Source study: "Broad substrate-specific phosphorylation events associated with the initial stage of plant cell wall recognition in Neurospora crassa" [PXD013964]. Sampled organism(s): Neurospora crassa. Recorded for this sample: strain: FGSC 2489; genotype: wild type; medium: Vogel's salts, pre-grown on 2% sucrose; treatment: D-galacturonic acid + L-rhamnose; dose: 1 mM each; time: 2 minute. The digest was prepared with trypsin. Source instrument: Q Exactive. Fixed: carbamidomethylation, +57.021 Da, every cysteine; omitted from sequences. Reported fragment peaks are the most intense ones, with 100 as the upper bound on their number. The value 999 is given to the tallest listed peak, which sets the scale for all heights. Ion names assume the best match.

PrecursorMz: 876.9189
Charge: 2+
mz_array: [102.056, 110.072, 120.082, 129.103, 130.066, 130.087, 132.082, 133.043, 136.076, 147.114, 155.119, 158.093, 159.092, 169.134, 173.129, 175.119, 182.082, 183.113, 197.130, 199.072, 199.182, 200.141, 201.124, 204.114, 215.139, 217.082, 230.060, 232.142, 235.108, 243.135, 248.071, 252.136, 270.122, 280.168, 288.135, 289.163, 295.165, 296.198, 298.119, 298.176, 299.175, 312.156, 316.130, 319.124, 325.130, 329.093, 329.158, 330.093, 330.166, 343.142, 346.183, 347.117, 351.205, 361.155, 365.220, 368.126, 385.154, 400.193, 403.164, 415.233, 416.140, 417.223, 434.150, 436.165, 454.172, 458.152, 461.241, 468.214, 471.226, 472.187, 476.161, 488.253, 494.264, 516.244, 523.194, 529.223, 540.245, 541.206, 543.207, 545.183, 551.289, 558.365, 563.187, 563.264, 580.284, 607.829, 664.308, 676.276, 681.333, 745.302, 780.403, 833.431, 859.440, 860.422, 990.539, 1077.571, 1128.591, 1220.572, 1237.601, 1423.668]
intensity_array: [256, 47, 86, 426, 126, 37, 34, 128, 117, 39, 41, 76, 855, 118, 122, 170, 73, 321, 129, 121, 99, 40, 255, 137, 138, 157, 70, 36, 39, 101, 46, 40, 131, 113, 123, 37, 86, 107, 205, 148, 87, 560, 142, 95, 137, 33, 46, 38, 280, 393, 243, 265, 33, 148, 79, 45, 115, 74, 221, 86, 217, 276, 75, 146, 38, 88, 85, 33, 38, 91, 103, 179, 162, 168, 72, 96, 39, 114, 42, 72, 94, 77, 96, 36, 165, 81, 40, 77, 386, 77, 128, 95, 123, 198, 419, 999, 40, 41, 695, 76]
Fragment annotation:
* 175.12 = y(1) +R
* 232.14 = y(2) +G
* 289.16 = y(3) +G
* 346.18 = y(4) +G
* 417.22 = y(5) +A
* 580.28 = y(6) +Y
* 681.33 = y(7) +T
* 780.40 = y(8) +V
* 990.54 = y(10) +IP
* 1077.57 = y(11) +S
* 1237.60 = y(12) +C
* 1423.67 = y(13) +W
* 201.12 = b(2) +LS
* 330.17 = b(3) +E
* 516.24 = b(4) +W
* 676.28 = b(5) +C
* 158.09 = y(1)-NH3
* 329.16 = y(4)-NH3
* 400.19 = y(5)-NH3
* 563.26 = y(6)-NH3
* 664.31 = y(7)-NH3
* 859.44 = y(9)-H2O
* 860.42 = y(9)-NH3
* 1220.57 = y(12)-NH3
* 183.11 = b(2)-H2O
* 312.16 = b(3)-H2O
* 745.30 = b(6)-H2O
* 173.13 = a(2)
* 488.25 = a(4)
* 169.13 = int. PV-CO
* 197.13 = int. PV
* 199.07 = int. SE-H2O
* 217.08 = int. SE
* 230.06 = int. CS-H2O
* 235.11 = int. YA
* 248.07 = int. CS
* 280.17 = int. SIP-H2O
* 288.14 = int. EW-CO
* 298.12 = int. EW-H2O
* 298.18 = int. SIP
* 316.13 = int. EW
* 319.12 = int. WC-CO
* 343.14 = int. CSI-H2O
* 347.12 = int. WC
* 361.16 = int. CSI
* 385.15 = int. SEW-H2O
* 403.16 = int. SEW
* 416.14 = int. WCS-H2O
* 434.15 = int. WCS
* 458.15 = int. EWC-H2O
* 461.24 = int. PVTY
* 476.16 = int. EWC
* 102.06 = Imm-E
* 133.04 = Imm-C(cam)
* 136.08 = Imm-Y
* 159.09 = Imm-W
Proposed peptide: LSEWCSIPVTYAGGGR
Conf.: firm, 99%
Runners-up: -
Mods: only the fixed ones; Calculated mass: 1751.8301 Da; Intensity explained: 74%; Measured neutral mass: 1751.823 Da; Residues the ladder does not order: L1-S2, I7-P8